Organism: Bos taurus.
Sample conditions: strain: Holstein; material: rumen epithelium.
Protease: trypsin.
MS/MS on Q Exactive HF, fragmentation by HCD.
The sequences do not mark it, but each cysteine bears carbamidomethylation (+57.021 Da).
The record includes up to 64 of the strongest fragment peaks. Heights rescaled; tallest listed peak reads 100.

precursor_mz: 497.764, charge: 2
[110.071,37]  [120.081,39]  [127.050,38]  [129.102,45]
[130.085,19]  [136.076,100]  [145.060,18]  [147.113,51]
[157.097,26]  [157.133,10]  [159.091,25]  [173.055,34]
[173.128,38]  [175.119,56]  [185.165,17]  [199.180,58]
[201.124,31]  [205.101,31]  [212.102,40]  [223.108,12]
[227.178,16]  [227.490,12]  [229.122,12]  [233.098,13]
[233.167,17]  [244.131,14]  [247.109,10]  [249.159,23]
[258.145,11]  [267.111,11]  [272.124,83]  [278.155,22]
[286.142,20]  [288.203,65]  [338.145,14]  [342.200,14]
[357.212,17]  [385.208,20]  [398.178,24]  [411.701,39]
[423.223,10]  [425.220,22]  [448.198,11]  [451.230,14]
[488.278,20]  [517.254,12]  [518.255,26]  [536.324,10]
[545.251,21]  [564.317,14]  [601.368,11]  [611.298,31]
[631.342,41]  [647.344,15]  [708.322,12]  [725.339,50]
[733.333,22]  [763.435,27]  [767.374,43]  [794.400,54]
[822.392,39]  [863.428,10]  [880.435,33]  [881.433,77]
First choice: LSYLN(deam)DLR
P(correct): 95%
Elemental formula: C44H71N11O15 | Matched intensity: 28% | Cleavages seen: 6 of 7 | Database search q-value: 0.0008 | Observed mass: 993.513 Da | Order not fixed by the main ion series: N5-D6
Interpreted peaks: immonium Y = 136.076, y_7+ = 881.433, y_2+ = 288.203, y_1+ = 175.119, y_6+ = 794.400, y_5+ = 631.342, a_2+ = 173.128, b_2+ = 201.124, y_4+ = 518.255, y_7-H2O+ = 863.428